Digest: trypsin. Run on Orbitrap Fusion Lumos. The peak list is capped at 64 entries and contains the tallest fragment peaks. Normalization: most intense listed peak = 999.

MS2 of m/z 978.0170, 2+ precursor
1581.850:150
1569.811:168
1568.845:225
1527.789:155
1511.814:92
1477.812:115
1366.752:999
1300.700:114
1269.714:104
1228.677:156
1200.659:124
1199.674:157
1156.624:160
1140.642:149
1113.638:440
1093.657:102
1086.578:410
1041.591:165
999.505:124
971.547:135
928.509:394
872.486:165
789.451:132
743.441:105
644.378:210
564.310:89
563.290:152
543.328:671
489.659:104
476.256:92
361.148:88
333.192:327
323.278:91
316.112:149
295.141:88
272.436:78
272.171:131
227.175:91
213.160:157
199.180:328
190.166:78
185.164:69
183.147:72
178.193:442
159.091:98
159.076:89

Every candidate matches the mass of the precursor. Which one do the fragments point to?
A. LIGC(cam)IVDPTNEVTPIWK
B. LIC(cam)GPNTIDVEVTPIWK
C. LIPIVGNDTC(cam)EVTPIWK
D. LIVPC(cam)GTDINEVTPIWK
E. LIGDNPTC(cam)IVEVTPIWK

Select B (LIC(cam)GPNTIDVEVTPIWK). Count of matched b and y ions: 7 for A, 12 for B, 6 for C, 6 for D and 7 for E.

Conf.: secure, 99%
What each peak is: 159.091 immonium W, 199.180 a2, 227.175 b2, 333.192 y2, 543.328 y4, 644.378 y5, 743.441 y6, 872.486 y7, 971.547 y8, 1086.578 y9, 1199.674 y10, 1300.700 y11, 1511.814 y13, 1568.845 y14
Probably co-isolated: GEELGGGQDPVQLLSGFPR, 2+, precursor 978.49. Ions: 272.171 y2, 316.112 b3, 563.290 y5, 1113.638 y10, 1527.789 y15